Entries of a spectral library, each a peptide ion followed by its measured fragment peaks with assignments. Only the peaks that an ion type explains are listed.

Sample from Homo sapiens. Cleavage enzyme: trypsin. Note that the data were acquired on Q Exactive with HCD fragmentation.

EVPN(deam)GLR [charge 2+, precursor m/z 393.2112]
1) 279.156,100 <y5 2+>
2) 201.124,68 <a2>
3) 70.066,50 <imm(P)>
4) 557.305,47 <y5>
5) 460.252,41 <y4>
6) 345.225,22 <y3>
7) 229.118,10 <b2>
8) 72.082,8 <imm(V)>
9) 211.108,7 <b2-H2O>
10) 175.119,6 <y1>
11) 102.056,4 <a1>
12) 213.087,4 <internal-PN(deam)>
13) 540.283,3 <y5-NH3>
14) 442.239,2 <y4-H2O>
15) 443.224,2 <y4-NH3>
16) 86.097,1 <imm(L/I)>
Posterior probability: 0.98

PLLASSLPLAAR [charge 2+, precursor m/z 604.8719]
1) 211.143,100 <b2>
2) 183.149,95 <a2>
3) 885.511,81 <y9>
4) 998.595,78 <y10>
5) 814.475,64 <y8>
6) 527.328,37 <y5>
7) 324.227,37 <b3>
8) 727.443,24 <y7>
9) 1111.678,15 <y11>
10) 86.097,13 <imm(L/I)>
11) 395.264,12 <b4>
12) 640.414,10 <y6>
13) 367.269,7 <a4>
14) 282.180,6 <internal-PLA>
15) 175.119,6 <y1>
16) 199.180,5 <internal-LL-CO>
17) 227.175,4 <internal-LL>
18) 510.300,4 <y5-NH3>
19) 980.587,3 <y10-H2O>
20) 185.128,3 <internal-LA>
21) 551.321,3 <b6-H2O>
22) 867.506,3 <y9-H2O>
23) 482.297,3 <b5>
24) 796.467,2 <y8-H2O>
25) 157.133,2 <internal-LA-CO>
26) 464.286,2 <b5-H2O>
27) 246.155,2 <y2>
28) 272.160,1 <internal-LAS>
29) 317.193,1 <y3>
Posterior probability: 0.99

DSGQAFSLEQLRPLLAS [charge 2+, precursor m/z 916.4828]
1) 1226.708,100 <y11>
2) 1373.778,74 <y12>
3) 1026.593,52 <y9>
4) 656.408,46 <y6>
5) 1444.813,45 <y13>
6) 1332.654,43 <b12>
7) 1139.674,36 <y10>
8) 897.550,32 <y8>
9) 459.183,30 <b5>
10) 203.066,25 <b2>
11) 500.307,23 <y5>
12) 388.145,21 <b4>
13) 769.491,21 <y7>
14) 186.088,16 <internal-GQ>
15) 606.248,16 <b6>
16) 324.228,15 <internal-PLL>
17) 273.119,14 <internal-SGQ>
18) 242.076,13 <b3-H2O>
19) 211.144,12 <internal-PL>
20) 370.134,11 <b4-H2O>
21) 1121.675,11 <y10-H2O>
22) 442.154,11 <b5-NH3>
23) 441.172,9 <b5-H2O>
24) 183.148,8 <internal-PL-CO>
25) 185.128,8 <internal-LA>
26) 395.266,8 <internal-PLLA>
27) 588.240,6 <b6-H2O>
28) 175.071,4 <a2>
29) 788.357,4 <b8-H2O>
Posterior probability: 0.99